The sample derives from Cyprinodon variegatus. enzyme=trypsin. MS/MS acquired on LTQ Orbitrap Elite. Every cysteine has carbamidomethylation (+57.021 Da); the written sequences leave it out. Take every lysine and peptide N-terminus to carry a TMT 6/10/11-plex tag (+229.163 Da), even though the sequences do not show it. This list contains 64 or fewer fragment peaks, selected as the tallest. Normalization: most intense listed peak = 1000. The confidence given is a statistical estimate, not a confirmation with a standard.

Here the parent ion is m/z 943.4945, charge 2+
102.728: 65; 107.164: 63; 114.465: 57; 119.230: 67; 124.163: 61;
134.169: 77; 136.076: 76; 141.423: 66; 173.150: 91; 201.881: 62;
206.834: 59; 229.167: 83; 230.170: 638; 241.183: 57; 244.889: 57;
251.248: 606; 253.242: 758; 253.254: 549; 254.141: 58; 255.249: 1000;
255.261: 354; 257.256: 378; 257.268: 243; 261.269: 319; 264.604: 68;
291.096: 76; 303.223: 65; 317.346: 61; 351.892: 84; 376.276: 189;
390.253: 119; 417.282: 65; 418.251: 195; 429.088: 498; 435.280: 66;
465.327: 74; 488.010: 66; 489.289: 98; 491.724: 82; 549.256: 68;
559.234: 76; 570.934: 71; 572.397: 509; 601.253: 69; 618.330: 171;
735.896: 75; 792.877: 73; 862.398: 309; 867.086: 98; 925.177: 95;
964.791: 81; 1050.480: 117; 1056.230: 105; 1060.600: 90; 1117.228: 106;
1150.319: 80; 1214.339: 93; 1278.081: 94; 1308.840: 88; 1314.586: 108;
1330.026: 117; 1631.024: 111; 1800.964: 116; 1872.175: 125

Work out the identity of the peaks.
376.276 y1 +K
572.397 y3 +PV
418.251 b2 +TS
489.289 b3 +A
618.330 b4 +E
862.398 b6 +ED
1050.480 b8 +TS
1314.586 b10 +YT
303.223 a1
390.253 a2
136.076 immonium Y
230.170 tag ion

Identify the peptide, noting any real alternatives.
TSAEEDTSYTPVK - 0.99

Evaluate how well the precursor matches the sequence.
The mass error is +1.2 ppm, as the calculated m/z is 943.4934.

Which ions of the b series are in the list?
b2, b3, b4, b6, b8 and b10.

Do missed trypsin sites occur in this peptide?
No, none.

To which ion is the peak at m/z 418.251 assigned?
m/z 418.251 is labelled b2, which refers to the first 2 residues (TS), charge 1+.